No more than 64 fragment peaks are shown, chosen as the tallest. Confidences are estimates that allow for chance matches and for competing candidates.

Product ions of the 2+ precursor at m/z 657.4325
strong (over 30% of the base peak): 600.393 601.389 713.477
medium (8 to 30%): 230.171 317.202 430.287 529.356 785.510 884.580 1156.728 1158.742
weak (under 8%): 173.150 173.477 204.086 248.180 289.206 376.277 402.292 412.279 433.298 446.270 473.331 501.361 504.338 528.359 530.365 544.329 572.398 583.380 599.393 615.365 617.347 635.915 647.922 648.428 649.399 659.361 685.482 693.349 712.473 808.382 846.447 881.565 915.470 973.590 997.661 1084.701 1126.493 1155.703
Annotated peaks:
376.277	y1
433.298	y2
504.338	y3
601.389	y4
785.510	y6
884.580	y7
997.661	y8
317.202	b1
430.287	b2
529.356	b3
600.393	b4
713.477	b5
881.565	b7
583.380	y4-H2O
412.279	b2-H2O
289.206	a1
402.292	a2
501.361	a3
572.398	a4
685.482	a5
648.428	precursor-H2O^2+
230.171	cleaved tag
Match: (+229.16)-SLVALPAGK(+229.16) - high
Modified residues: a TMT 6/10/11-plex tag on the N-terminus and a TMT 6/10/11-plex tag on K9
Formula: C55[13C]8H110N12[15N]2O15
Monoisotopic mass: 1312.8484 Da
Intensity explained: 80%
Bonds covered: 8 of 8
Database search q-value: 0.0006
Precursor neutral mass: 1312.850 Da
Cleavage: one end was not made by the enzyme
Order not fixed by the main ion series: none

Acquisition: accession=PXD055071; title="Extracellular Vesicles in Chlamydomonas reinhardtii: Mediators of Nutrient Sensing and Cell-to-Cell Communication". Biological source: Chlamydomonas reinhardtii. Cells grown in TAP or nitrogen-free TAP under continuous light at 25 °C; extracellular vesicles isolated from culture medium and proteins analysed by LC-MS/MS on an Orbitrap Fusion. Sample details: material: extracellular vesicles from culture medium. Proteolysis was carried out with trypsin. Instrument used: Orbitrap Fusion. Fragmentation used: HCD.